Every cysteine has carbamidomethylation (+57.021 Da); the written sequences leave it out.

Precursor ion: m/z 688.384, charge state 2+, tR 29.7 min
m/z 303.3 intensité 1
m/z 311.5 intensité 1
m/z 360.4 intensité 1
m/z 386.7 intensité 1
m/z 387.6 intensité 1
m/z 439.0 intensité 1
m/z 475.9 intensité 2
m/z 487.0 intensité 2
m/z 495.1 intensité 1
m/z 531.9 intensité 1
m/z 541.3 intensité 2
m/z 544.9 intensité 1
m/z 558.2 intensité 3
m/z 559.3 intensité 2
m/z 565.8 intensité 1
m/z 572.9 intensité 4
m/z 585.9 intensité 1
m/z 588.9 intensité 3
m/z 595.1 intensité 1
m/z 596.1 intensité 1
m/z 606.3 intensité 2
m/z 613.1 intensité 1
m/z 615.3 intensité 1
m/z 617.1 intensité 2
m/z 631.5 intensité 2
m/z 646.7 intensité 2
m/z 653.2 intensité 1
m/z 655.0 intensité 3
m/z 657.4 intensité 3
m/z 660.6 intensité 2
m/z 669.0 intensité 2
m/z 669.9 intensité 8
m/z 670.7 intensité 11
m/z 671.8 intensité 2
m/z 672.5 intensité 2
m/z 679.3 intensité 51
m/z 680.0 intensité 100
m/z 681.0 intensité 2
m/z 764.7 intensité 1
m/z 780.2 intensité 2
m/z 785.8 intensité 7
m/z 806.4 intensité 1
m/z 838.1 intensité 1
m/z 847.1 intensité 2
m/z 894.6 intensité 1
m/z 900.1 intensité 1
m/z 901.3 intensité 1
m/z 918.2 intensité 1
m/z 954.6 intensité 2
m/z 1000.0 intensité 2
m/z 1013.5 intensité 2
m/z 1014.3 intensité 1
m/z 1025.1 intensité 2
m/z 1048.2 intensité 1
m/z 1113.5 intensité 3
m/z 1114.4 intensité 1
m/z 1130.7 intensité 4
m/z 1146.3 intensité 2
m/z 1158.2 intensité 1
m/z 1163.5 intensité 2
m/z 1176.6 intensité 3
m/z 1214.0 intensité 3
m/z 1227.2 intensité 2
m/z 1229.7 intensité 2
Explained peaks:
* 558.2 = y6
* 657.4 = y7 +V
* 1176.6 = y11
* 588.9 = y11++
* 1130.7 = b11
* 1113.5 = b11-NH3
* 679.3 = prec-H2O++
* 1114.4 = b11-NH3 M+1
Best candidate: QAEFDKVAGALVK
Estimated probability: 99%
Not ruled out: none found
Modifications: none
Calculated mass: 1374.7507 Da
Source protein: RNA polymerase sigma factor SigA (sigA, B2UM02)
Residues: 358-370
Order taken from the database: Q1-A2, E3-K6, A8-L11, V12-K13

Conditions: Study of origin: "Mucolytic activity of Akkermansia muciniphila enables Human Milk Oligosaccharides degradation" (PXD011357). Sample species: Akkermansia muciniphila ATCC BAA-835. Experimental condition: strain: Muc T (ATCC BAA-835); material: cells; genotype: wild type; medium: basal medium with 0.5% purified mucin; time: 15 h. The proteins underwent trypsin digestion. MS instrument: LTQ Orbitrap | fragmentation: CID. Fragments were measured at unit resolution, so match them within 0.5 m/z.